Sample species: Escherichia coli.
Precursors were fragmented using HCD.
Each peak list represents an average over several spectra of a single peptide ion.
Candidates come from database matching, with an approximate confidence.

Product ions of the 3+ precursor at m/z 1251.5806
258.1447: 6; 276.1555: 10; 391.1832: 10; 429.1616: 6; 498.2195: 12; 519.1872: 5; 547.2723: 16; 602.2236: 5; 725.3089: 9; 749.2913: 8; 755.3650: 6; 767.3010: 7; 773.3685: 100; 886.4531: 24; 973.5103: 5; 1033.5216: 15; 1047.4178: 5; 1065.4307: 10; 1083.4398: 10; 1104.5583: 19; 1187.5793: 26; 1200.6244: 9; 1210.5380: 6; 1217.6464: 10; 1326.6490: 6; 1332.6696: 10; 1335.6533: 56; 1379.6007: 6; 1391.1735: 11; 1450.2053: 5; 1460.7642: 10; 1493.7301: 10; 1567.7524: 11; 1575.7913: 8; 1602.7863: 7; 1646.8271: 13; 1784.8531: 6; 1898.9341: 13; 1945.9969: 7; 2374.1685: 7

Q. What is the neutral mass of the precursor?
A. The calculation (m/z − 1.00728) × 3 returns 3751.720 Da.

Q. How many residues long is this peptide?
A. Peptide length = 35 residues.

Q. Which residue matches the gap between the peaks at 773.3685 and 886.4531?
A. Difference 113.0846, in line with leucine or isoleucine (L/I) (residue mass 113.0841).

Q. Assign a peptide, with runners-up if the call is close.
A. GQEGM[Oxidation]TFSTQPAGAPDTDWLADKDIAFLPEGVDEK
Confidence in the match: 99%

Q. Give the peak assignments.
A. 258.1447: y2-H2O+ | 276.1555: y2+ | 391.1832: y3+ | 429.1616: internal PDTD | 498.2195: internal PEGVD | 519.1872: b5+ | 547.2723: y5+ | 602.2236: b6-H2O+ | 749.2913: b7-H2O+ | 755.3650: y7-H2O+ | 767.3010: b7+ | 773.3685: y7+ | 886.4531: y8+ | 1033.5216: y9+ | 1065.4307: b10-H2O+ | 1083.4398: b10+ | 1104.5583: y10+ | 1187.5793: y21++ | 1200.6244: y11-NH3+ | 1217.6464: y11+ | 1326.6490: y25-H2O++ | 1332.6696: y12+ | 1335.6533: y25++ | 1379.6007: b14+ | 1391.1735: y26-NH3++ | 1450.2053: y27++ | 1460.7642: y13+ | 1493.7301: y28++ | 1575.7913: y14+ | 1646.8271: y15+ | 1945.9969: y17+ | 2374.1685: y21+

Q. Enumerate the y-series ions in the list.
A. y2, y3, y5, y7, y8, y9, y10, y11, y12, y13, y14, y15, y17, y21, y25, y27 and y28.

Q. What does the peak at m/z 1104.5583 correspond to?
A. That's y10+ at m/z 1104.5583, in other words the last 10 residues (AFLPEGVDEK), charge 1+.

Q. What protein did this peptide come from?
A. Toxin-antitoxin biofilm protein TabA (tabA, P0AF96), residues 76 to 110.

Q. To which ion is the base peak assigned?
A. The ion y7+ accounts for m/z 773.3685: the last 7 residues (PEGVDEK), charge 1+.